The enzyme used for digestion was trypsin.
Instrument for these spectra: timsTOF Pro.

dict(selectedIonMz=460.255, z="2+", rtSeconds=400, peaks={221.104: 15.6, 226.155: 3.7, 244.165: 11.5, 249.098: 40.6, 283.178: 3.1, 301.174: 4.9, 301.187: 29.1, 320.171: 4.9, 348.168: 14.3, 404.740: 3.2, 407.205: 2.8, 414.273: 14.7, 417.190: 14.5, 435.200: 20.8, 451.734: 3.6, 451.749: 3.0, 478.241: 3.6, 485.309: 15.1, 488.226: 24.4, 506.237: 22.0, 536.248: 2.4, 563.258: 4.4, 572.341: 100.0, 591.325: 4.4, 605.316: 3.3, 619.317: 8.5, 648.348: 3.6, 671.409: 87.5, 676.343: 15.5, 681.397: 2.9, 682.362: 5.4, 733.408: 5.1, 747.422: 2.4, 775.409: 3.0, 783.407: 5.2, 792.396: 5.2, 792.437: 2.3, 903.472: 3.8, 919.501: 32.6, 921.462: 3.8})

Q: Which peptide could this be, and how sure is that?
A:
  (-17.03)-QHVSAIGPK	almost certain, 99%

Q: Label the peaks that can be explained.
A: [(572.341, "y_6"), (671.409, "y_7"), (249.098, "b_2"), (919.501, "parent"), (301.187, "y_3"), (488.226, "b_5-H2O"), (506.237, "b_5"), (435.200, "b_4"), (221.104, "a_2"), (676.343, "b_7"), (485.309, "y_5"), (414.273, "y_4"), (417.190, "b_4-H2O"), (348.168, "b_3"), (244.165, "y_2"), (619.317, "b_6"), (320.171, "a_3"), (591.325, "a_6"), (226.155, "y_2-H2O"), (648.348, "a_7"), (478.241, "a_5"), (404.740, "y_8^2"), (283.178, "y_3-H2O"), (407.205, "a_4")]

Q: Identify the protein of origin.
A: Major vault protein (EDS130_LOCUS29728, A0A815CEV5, Adineta ricciae), residues 781 to 789 (shared; other genes: 3).

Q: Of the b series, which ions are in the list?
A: b2, b3, b4, b5, b6 and b7.

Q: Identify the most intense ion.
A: At m/z 572.341: y_6, corresponding to the last 6 residues (SAIGPK), charge 1+.